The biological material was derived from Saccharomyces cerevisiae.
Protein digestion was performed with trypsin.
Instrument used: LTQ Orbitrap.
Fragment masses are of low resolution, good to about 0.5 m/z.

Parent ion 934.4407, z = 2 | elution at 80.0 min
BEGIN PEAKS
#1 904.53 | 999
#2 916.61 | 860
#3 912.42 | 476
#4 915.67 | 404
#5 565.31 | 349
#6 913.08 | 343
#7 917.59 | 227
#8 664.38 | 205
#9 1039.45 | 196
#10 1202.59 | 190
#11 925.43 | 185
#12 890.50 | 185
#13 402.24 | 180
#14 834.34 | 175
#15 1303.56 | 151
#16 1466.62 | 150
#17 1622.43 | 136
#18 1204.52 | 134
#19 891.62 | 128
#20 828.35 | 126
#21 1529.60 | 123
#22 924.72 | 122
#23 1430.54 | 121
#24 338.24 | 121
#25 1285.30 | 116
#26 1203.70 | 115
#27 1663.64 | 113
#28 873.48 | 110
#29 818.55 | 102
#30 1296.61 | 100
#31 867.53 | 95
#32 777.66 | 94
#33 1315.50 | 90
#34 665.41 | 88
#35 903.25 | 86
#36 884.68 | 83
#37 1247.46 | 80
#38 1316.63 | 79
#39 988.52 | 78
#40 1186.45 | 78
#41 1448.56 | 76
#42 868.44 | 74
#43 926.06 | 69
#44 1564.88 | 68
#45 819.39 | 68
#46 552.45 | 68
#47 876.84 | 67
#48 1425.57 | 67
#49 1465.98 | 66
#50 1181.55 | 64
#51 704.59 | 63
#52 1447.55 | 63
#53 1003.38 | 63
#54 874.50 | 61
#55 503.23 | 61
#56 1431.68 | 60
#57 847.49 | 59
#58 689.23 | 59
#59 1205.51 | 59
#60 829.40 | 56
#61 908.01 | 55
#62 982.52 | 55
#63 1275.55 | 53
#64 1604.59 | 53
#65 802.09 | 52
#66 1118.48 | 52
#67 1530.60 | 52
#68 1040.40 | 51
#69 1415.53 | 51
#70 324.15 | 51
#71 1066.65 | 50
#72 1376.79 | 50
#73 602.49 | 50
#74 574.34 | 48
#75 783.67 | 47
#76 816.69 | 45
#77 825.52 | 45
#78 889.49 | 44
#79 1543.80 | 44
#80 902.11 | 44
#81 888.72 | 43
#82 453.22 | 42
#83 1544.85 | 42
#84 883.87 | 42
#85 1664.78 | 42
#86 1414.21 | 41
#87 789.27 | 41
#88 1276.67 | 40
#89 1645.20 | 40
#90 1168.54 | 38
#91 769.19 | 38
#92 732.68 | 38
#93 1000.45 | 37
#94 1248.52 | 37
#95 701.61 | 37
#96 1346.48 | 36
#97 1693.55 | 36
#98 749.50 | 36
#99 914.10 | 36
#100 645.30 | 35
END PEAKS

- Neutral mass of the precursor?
  Neutral mass: 1866.867 Da; formula: (m/z − 1.00728) × 2.

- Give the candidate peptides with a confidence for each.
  {"TVIEEDDEC(cam)IVYGVAR": "99%"}

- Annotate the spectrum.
  402.24 (y4) | 565.31 (y5) | 664.38 (y6) | 665.41 (y6 isotope) | 777.66 (y7 or y13²⁺) | 834.34 (y14²⁺) | 883.87 (y15²⁺) | 925.43 (precursor-H2O²⁺) | 1066.65 (y9) | 1181.55 (y10) | 1186.45 (b10-H2O) | 1204.52 (b10) | 1205.51 (b10 isotope) | 1275.55 (a11) | 1296.61 (y11) | 1303.56 (b11) | 1425.57 (y12) | 1448.56 (b12-H2O) | 1466.62 (b12)